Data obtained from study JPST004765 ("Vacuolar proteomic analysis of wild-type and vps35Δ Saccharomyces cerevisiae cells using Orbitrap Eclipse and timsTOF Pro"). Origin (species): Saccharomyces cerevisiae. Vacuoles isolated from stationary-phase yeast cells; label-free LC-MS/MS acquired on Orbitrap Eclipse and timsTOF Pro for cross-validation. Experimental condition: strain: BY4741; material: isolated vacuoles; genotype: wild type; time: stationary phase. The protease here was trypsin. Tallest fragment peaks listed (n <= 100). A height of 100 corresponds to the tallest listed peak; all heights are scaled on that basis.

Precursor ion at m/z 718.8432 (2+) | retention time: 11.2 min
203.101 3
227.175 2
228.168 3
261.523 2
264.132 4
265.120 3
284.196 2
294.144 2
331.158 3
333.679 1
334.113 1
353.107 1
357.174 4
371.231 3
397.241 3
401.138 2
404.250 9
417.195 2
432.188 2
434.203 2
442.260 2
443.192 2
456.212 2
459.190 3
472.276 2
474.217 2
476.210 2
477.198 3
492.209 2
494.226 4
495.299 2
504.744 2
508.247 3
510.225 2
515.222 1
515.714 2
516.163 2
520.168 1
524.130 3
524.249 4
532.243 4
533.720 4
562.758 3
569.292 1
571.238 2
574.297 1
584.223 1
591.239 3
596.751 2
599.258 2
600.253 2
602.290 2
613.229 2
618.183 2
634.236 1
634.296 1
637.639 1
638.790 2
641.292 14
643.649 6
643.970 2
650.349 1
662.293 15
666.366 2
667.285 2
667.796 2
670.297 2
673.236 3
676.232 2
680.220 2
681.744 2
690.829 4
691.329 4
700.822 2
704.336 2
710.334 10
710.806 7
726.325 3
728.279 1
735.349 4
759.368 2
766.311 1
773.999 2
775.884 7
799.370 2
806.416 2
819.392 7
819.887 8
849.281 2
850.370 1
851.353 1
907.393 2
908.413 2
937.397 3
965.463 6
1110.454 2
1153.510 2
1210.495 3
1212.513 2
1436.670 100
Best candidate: LLGSESDDSEGSIK (99%)
PTMs: none; Formula: C58H97N15O27; Calculated mass: 1435.6678 Da; Explained intensity: 42%; Bonds covered: 8 of 13; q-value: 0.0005; Observed mass: 1435.672 Da; Order not shown by the fragments: D8-E10, G11-K14
What each peak is: {"227.175": "b2+", "284.196": "b3+", "371.231": "b4+", "404.250": "y4+", "533.720": "y10++", "569.292": "b6-H2O+", "596.751": "y12-H2O++", "662.293": "y13++", "710.334": "precursor-NH3++", "735.349": "y7+", "850.370": "y8+", "937.397": "y9+", "1210.495": "y12+", "1436.670": "precursor+"}